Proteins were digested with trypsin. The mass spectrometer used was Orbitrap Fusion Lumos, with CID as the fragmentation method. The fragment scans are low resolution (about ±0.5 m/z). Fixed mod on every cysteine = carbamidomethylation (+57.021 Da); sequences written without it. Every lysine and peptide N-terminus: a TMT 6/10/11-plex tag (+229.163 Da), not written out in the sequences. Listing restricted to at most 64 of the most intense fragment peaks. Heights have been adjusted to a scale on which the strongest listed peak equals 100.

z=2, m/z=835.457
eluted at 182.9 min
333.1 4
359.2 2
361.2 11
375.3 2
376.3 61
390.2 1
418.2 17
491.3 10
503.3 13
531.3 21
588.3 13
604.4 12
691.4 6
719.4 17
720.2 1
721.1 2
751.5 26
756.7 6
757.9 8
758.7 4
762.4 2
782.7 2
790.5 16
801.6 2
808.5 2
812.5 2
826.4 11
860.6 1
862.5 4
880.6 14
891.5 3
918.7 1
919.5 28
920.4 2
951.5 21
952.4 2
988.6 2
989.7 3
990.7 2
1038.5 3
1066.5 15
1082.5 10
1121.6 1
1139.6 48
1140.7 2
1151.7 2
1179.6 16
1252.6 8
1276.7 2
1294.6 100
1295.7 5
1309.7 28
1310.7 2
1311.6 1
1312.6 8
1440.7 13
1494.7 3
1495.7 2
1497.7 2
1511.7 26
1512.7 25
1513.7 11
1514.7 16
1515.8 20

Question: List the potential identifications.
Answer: MGIGMAEFLDK (near certain)

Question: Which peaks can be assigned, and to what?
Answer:
a1	333.1
b1	361.2
y1	376.3
a2	390.2
b2	418.2
y2	491.3
a3	503.3
b3	531.3
b4	588.3
y3	604.4
a5	691.4
b5	719.4
y4	751.5
a6	762.4
b6	790.5
precursor-18^2	826.4
y5-18	862.5
y5	880.6
a7	891.5
b7	919.5
b7 13C	920.4
y6	951.5
y6 13C	952.4
a8	1038.5
b8	1066.5
y7	1082.5
y8-18	1121.6
y8	1139.6
y8 13C	1140.7
b9	1179.6
y9	1252.6
b10-18	1276.7
b10	1294.6
b10 13C	1295.7
y10	1309.7
y10 13C	1310.7

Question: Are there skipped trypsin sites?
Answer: No site was missed.

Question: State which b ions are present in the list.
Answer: b1, b2, b3, b4, b5, b6, b7, b8, b9 and b10.

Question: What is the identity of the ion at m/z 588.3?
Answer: Assignment for m/z 588.3: b4, i.e. the first 4 residues (MGIG), charge 1+.